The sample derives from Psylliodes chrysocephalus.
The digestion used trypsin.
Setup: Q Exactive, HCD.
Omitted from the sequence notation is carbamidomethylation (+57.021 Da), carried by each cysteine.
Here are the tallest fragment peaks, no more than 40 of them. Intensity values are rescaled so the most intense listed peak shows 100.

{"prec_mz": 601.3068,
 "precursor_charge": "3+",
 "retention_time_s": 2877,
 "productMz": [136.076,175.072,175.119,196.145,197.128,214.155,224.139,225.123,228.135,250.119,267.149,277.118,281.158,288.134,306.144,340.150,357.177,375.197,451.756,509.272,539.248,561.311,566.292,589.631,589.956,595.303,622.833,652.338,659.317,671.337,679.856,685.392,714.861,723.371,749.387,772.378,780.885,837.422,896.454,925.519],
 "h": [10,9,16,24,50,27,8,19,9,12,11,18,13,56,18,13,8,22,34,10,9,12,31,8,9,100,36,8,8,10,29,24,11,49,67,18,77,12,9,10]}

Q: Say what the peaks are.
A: y1 (175.119); a2 (214.155); b2-H2O (224.139); b2-NH3 (225.123); int. NL (228.135); y4^2+ (281.158); b3-NH3 (340.150); b3 (357.177); y7^2+ (451.756); y8^2+ (509.272); y4 (561.311); y9^2+ (566.292); parent-H2O^3+ (595.303); y10^2+ (622.833); y5-NH3 (659.317); b6 (671.337); y11^2+ (679.856); y12-NH3^2+ (714.861); y12^2+ (723.371); y13-NH3^2+ (772.378); y13^2+ (780.885); y14^2+ (837.422)

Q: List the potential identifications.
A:
1. QLDSNLNDLLDETRR (0.99)

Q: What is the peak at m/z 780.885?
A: Assignment for m/z 780.885: y13^2+, i.e. the last 13 residues (DSNLNDLLDETRR), charge 2+.

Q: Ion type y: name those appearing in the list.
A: y1, y4, y7, y8, y9, y10, y11, y12, y13 and y14.

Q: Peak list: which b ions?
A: b3 and b6.

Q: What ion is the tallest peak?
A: m/z 595.303 is due to parent-H2O^3+, that is, the whole peptide after loss of water.